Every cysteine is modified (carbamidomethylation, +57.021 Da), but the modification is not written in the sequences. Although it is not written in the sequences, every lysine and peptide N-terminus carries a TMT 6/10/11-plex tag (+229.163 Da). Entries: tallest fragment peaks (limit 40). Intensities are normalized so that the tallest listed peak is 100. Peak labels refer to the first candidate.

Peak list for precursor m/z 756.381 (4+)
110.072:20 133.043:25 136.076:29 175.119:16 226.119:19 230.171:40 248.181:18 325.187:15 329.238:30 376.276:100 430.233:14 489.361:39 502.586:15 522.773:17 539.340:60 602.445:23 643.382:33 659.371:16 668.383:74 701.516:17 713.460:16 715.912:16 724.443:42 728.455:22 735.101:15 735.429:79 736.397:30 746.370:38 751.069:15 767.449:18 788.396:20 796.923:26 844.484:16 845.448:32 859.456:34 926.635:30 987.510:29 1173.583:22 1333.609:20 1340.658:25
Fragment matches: 133.043: immonium C(cam) | 136.076: immonium Y | 230.171: tag ion | 376.276: y1 | 539.340: y2 | 668.383: y3 | 746.370: b4 | 767.449: y4 | 796.923: y12²⁺ | 845.448: y13²⁺ | 859.456: b5 | 987.510: b6 | 1173.583: b8 | 1333.609: b9
Candidates, best first:
1) LCENLQGECPPPTSELNSVEYK - probable
Theoretical neutral mass: 3021.4829 Da | Share of listed intensity explained: 47% | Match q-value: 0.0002 | Observed mass: 3021.495 Da

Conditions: The sample originates from Rattus norvegicus. Conditions of this sample: material: adenohypophysis; multiplexed conditions: negative control and GnRH (gonadorelin) treated. The digest was prepared with trypsin. The spectra come from Q Exactive HF, and fragmentation was by HCD.